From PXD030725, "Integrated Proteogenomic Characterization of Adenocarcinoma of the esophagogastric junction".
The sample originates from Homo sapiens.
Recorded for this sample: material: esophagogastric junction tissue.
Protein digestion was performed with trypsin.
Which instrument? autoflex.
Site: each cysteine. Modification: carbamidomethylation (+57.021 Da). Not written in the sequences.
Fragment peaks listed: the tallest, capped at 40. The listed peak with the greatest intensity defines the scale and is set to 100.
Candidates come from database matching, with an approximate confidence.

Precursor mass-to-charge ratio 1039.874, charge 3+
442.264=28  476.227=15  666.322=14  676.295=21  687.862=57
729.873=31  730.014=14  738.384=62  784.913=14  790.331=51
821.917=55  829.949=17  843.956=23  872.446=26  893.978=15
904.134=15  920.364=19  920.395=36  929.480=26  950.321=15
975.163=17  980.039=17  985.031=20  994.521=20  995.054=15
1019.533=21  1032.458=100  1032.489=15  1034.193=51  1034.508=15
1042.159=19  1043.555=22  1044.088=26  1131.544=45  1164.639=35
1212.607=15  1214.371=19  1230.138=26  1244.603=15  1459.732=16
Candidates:
  SILQMSLDHHIVTPLTSLVIENEAGDER, probable
Mods: none
Molecular formula: C134H221N37O46S
Monoisotopic mass: 3116.5812 Da
Bonds covered: 9 of 27
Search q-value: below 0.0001
Taxon: Homo sapiens
Order not fixed by the main ion series: S1-Q4, M5-V12, P14-T16, I20-E21, E23-R28
Explained peaks:
b4 442.264
y12²⁺ 666.322
y6 676.295
b12²⁺ 687.862
b13-NH3²⁺ 729.873
b13²⁺ 738.384
y7 790.331
y15²⁺ 821.917
y16²⁺ 872.446
b16²⁺ 893.978
b18-H2O²⁺ 985.031
y9 1032.458
precursor-NH3³⁺ 1034.193
b19²⁺ 1043.555
y10 1131.544
b21²⁺ 1164.639
y11 1244.603